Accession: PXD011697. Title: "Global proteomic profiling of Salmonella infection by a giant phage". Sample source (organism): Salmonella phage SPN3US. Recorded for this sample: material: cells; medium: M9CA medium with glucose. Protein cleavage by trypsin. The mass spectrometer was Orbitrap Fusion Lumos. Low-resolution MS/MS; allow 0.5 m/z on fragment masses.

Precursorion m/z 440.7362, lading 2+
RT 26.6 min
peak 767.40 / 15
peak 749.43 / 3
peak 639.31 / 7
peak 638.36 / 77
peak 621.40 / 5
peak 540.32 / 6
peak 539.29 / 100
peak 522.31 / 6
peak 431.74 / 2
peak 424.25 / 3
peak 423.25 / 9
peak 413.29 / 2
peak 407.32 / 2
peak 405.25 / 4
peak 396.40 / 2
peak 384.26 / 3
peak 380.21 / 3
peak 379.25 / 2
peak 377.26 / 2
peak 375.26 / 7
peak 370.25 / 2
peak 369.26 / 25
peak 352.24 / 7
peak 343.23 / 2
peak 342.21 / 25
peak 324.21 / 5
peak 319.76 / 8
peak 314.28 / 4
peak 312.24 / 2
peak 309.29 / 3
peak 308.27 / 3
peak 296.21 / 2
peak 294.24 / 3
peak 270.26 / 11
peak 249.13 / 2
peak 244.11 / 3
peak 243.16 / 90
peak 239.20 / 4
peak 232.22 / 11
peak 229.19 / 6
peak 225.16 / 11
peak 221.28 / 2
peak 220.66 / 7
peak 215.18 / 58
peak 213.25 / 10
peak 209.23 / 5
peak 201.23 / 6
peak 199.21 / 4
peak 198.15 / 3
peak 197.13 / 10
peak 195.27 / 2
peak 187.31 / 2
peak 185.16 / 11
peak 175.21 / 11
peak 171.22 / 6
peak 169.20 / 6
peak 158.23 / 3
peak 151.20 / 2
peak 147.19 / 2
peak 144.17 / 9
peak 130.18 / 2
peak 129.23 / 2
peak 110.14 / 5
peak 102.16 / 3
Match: (ac)-AEVVAHGR
Est. probability: 0.75
Measured neutral mass: 879.458 Da
Marked peaks: 110.14 (immonium H), 158.23 (y1-17), 175.21 (y1), 215.18 (a2), 220.66 (y4^2), 225.16 (b2-18), 232.22 (y2), 243.16 (b2), 270.26 (y5^2), 314.28 (a3), 319.76 (y6^2), 324.21 (b3-18), 342.21 (b3), 352.24 (y3-17), 369.26 (y3), 370.25 (y3 isotope), 384.26 (y7^2), 423.25 (b4-18 or y4-17), 522.31 (y5-17), 539.29 (y5), 540.32 (y5 isotope), 638.36 (y6), 639.31 (y6 isotope), 749.43 (y7-18), 767.40 (y7)